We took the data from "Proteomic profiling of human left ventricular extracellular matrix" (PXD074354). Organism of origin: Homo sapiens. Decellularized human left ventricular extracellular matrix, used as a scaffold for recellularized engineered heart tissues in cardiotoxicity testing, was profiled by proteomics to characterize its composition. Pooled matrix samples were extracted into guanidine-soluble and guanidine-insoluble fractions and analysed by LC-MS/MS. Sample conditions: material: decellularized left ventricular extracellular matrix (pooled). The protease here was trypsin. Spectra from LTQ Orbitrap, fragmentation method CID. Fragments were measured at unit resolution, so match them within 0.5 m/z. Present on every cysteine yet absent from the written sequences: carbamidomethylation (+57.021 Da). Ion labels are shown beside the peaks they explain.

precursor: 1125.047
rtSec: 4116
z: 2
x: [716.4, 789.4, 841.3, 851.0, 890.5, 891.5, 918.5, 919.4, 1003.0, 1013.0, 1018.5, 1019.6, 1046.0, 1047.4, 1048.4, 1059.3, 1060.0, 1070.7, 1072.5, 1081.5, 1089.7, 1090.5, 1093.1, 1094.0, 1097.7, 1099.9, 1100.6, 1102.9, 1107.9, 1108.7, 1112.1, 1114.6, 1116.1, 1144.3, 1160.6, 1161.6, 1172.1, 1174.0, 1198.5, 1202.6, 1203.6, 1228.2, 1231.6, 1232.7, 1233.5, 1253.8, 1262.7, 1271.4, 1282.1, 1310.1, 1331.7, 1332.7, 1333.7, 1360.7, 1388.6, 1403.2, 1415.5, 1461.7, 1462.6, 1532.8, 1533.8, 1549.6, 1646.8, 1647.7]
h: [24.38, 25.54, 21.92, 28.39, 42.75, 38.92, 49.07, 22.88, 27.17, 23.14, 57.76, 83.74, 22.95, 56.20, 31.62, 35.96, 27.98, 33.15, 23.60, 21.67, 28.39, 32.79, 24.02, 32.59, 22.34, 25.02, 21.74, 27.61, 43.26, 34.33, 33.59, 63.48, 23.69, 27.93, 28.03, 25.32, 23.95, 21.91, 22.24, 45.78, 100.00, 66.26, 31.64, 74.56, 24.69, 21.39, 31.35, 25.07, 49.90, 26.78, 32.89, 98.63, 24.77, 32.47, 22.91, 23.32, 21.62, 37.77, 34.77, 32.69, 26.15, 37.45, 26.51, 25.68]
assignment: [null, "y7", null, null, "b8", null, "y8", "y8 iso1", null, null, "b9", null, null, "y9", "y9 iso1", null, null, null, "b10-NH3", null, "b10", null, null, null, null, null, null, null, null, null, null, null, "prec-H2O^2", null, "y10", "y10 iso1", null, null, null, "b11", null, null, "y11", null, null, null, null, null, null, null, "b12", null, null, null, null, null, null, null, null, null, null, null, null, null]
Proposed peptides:
- LASYLDKVQALEEANNDLEN (0.90)
PTMs: none; Explained intensity: 23%; Protein's organism: Homo sapiens; Measured neutral mass: 2248.079 Da; Cleavage: one end was not made by the enzyme; Residues the ladder does not order: L1-V8, A14-N20